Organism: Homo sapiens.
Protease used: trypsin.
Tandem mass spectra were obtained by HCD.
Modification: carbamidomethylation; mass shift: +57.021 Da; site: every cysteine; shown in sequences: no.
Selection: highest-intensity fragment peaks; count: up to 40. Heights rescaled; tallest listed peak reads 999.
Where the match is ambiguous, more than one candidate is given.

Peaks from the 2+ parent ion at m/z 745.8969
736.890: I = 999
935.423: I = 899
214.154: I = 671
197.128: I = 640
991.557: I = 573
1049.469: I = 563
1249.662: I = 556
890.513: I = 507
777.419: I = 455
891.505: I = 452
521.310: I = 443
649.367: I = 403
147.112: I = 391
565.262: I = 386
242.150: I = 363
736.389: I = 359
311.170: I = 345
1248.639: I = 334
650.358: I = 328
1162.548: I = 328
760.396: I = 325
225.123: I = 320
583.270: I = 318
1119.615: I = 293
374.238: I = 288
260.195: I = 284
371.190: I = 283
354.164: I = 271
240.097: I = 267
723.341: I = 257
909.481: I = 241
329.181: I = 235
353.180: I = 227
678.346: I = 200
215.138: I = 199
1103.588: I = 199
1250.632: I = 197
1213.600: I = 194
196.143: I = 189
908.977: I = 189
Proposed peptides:
1. QLEQTLQQFNIK isolated at M+1 (fairly high)
Mods: none
Elemental formula: C66H108N18O21
Theoretical neutral mass: 1488.7936 Da
Backbone bonds with an ion: 10 of 11
Protein: Arfaptin-2 (ARFIP2, P53365)
Location: 315-326
Measured neutral mass: 1489.779 Da (M+1 peak)
Residues whose order the peaks leave open: Q1-L2
Annotation:
736.890: I = 999 [p-NH3 2+]
935.423: I = 899 [?]
214.154: I = 671 [a2]
197.128: I = 640 [internal TL-H2O]
991.557: I = 573 [y8]
1049.469: I = 563 [?]
1249.662: I = 556 [?]
890.513: I = 507 [y7]
777.419: I = 455 [y6]
891.505: I = 452 [?]
521.310: I = 443 [y4]
649.367: I = 403 [y5]
147.112: I = 391 [y1]
565.262: I = 386 [?]
242.150: I = 363 [b2]
736.389: I = 359 [p-H2O 2+]
311.170: I = 345 [?]
1248.639: I = 334 [y10]
650.358: I = 328 [?]
1162.548: I = 328 [?]
760.396: I = 325 [y6-NH3]
225.123: I = 320 [b2-NH3]
583.270: I = 318 [b5-NH3]
1119.615: I = 293 [y9]
374.238: I = 288 [y3]
260.195: I = 284 [y2]
371.190: I = 283 [b3]
354.164: I = 271 [b3-NH3]
240.097: I = 267 [?]
723.341: I = 257 [?]
909.481: I = 241 [?]
329.181: I = 235 [?]
353.180: I = 227 [b3-H2O]
678.346: I = 200 [?]
215.138: I = 199 [internal TL]
1103.588: I = 199 [?]
1250.632: I = 197 [?]
1213.600: I = 194 [b10-NH3]
196.143: I = 189 [?]
908.977: I = 189 [?]